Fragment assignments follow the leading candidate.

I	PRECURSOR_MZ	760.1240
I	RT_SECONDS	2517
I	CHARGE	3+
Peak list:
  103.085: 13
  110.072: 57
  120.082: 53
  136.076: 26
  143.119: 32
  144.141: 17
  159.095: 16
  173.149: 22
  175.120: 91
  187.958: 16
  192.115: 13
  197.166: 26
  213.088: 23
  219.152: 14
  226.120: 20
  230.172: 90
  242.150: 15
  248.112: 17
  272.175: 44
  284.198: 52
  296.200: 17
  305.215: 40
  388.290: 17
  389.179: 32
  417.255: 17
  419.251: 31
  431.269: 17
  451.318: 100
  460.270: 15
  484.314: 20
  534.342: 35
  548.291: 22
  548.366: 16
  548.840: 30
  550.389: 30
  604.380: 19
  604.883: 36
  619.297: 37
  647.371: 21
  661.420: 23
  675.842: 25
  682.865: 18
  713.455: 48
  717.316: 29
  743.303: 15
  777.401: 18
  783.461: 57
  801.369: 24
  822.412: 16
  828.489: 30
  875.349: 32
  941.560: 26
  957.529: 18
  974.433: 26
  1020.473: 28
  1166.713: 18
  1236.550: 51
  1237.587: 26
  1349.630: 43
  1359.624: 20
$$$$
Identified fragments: y1 (451.318) | y2 (550.389) | y3 (713.455) | y4 (828.489) | y5 (957.529) | b3^2+ (484.314) | b5^2+ (604.883) | b6^2+ (661.420) | b8^2+ (783.461) | y8-18^2+ (647.371) | Imm-Y (136.076) | whole tag (305.215)
Sequence: [TMTpro]-K[TMTpro]ETQLLEDYVK[TMTpro] (confidence 99%)
Elemental formula: C85[13C]21H175N17[15N]6O30
Theoretical neutral mass: 2277.3402 Da
Error: +4.4 ppm
Intensity explained: 25%
Bond coverage: 7 of 10
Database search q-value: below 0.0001
Source protein: Endoplasmic reticulum mannosyl-oligosaccharide 1,2-alpha-mannosidase (Man1b1, A2AJ15)
Residues: 438-448
Neutral mass: 2277.350 Da

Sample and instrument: organism=Mus musculus. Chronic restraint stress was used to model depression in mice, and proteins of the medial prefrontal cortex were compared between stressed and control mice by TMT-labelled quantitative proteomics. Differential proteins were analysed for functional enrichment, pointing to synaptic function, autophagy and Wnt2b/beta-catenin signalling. Sample conditions: material: medial prefrontal cortex. Protease used: trypsin. Spectra were acquired on Orbitrap Fusion Lumos.